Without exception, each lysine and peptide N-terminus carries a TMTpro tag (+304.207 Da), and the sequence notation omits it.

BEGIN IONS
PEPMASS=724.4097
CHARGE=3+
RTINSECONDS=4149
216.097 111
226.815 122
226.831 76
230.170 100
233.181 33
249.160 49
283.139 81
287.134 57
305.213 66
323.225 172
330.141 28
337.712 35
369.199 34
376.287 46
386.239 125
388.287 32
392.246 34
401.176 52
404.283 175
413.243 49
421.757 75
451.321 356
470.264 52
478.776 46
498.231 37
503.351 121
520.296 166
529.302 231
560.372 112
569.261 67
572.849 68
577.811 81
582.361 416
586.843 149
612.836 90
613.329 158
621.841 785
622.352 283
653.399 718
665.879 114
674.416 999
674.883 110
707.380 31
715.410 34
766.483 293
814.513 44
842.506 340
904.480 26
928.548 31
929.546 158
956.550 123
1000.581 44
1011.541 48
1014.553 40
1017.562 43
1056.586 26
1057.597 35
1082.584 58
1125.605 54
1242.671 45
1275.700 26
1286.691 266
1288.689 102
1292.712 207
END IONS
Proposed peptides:
* VVGNPANTNAYIAMK (very strong)
PTMs: only the fixed ones
Elemental formula: C84[13C]14H161N21[15N]4O27S
Monoisotopic mass: 2170.2066 Da
Mass error: +0.3 ppm
Matched intensity: 51%
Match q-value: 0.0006
From protein: Malate dehydrogenase (mdh, P61973)
Organism: Bdellovibrio bacteriovorus
Peptide ends: one end was not made by the enzyme
Residues the ladder does not order: P5-A6
Ion assignments:
mz,ion
674.416,b4
653.399,y3
582.361,y2
451.321,y1
842.506,b6
766.483,y4
404.283,b1
929.546,y5
956.550,b7
503.351,b2
560.372,b3
216.097,internal NT
283.139,internal NPA
305.213,whole tag
287.134,internal ANT
401.176,internal ANTN
376.287,a1
1242.671,b10
814.513,a6
1000.581,y6
498.231,internal PANTN
1057.597,b8
928.548,a7
330.141,internal NTN

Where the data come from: The digest was prepared with trypsin. MS used: Orbitrap Fusion Lumos.